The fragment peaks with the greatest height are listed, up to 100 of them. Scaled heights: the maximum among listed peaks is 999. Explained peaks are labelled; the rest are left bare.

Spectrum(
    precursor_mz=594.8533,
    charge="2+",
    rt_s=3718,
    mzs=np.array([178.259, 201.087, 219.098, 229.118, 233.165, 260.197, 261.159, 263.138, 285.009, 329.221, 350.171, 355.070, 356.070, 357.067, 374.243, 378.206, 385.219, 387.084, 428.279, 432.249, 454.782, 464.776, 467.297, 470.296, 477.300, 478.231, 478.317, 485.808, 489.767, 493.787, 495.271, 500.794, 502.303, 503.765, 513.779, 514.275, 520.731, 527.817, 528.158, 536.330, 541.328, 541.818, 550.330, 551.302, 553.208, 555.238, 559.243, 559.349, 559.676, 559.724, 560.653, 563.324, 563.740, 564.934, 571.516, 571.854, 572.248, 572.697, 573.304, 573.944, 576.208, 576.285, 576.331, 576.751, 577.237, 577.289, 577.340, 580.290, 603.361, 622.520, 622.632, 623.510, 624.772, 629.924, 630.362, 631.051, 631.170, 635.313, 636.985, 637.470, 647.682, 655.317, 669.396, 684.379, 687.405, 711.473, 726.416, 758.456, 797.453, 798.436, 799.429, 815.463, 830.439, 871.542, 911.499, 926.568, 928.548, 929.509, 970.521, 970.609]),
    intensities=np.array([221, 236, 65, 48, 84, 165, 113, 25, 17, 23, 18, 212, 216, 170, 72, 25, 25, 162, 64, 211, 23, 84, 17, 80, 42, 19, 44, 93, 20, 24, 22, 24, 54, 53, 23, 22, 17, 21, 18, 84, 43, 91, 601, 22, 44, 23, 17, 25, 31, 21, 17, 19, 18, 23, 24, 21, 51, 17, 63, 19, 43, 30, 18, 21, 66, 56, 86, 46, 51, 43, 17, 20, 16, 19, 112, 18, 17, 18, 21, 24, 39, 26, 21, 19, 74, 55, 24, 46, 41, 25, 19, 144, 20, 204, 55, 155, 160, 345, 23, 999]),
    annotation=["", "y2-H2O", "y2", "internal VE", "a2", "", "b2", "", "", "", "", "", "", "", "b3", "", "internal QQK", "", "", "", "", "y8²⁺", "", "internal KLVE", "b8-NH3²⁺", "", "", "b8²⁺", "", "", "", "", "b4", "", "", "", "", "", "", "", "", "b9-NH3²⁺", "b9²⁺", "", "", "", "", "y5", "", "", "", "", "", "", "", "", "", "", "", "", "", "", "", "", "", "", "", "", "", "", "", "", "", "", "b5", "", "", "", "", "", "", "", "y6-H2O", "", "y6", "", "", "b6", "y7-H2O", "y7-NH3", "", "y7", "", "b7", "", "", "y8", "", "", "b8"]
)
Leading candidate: FLIQQKLVEA - 99%
Elemental formula: C56H93N13O15 | Precursor mass error: +0.5 ppm | Bond coverage: 8 of 9 | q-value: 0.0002 | Protein: FERM domain-containing protein 4B (FRMD4B, Q9Y2L6) | Species: Homo sapiens | Observed mass: 1187.692 Da | Residues whose order the peaks leave open: F1-L2

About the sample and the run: The sample under study is from Homo sapiens. Sample details: material: brain tumor tissue; clinical group: medulloblastoma; extract: HLA class I immunoprecipitation (W6/32). The samples were not digested with a protease. Mass spectrometer: Orbitrap Fusion Lumos. Fragmentation method: CID.